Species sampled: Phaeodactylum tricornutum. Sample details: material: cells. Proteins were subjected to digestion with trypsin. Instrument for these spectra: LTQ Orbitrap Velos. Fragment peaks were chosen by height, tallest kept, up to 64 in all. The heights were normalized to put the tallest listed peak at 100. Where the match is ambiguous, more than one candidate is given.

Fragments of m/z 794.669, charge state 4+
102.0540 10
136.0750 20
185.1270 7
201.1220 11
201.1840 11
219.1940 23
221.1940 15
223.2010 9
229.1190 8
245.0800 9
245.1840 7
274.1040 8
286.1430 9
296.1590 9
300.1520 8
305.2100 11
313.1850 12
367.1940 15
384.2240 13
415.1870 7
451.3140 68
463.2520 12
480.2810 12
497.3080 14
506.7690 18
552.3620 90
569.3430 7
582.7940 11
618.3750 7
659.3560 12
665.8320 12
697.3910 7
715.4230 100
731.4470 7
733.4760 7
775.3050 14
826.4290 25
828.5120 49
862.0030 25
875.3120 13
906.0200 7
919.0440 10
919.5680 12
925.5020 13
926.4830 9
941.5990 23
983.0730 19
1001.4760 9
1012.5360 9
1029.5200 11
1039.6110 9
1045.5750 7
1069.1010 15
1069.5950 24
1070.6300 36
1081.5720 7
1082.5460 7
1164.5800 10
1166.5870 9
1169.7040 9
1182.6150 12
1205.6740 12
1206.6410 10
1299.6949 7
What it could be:
1. QALAIAEEVSSTFLSGESDAVELLYTK(itraq8) (0.99)
PTMs: an iTRAQ 8-plex tag on K27 | Share of listed intensity explained: 59% | Precursor neutral mass: 3174.647 Da | Residues the ladder does not order: Q1-L3, A6-E7, S11-A20
Annotated peaks:
m/z 451.3140: y1
m/z 552.3620: y2
m/z 715.4230: y3
m/z 828.5120: y4
m/z 941.5990: y5
m/z 1070.6300: y6
m/z 1169.7040: y7
m/z 313.1850: b3
m/z 384.2240: b4
m/z 497.3080: b5
m/z 697.3910: b7
m/z 826.4290: b8
m/z 925.5020: b9
m/z 1012.5360: b10
m/z 296.1590: b3-NH3
m/z 367.1940: b4-NH3
m/z 480.2810: b5-NH3
m/z 1081.5720: b11-H2O
m/z 1082.5460: b11-NH3
m/z 1182.6150: b12-H2O
m/z 185.1270: internal-AL
m/z 201.1220: internal-LS
m/z 229.1190: internal-EV
m/z 274.1040: internal-SGE
m/z 102.0540: imm(E)
m/z 136.0750: imm(Y)
m/z 305.2100: tag ion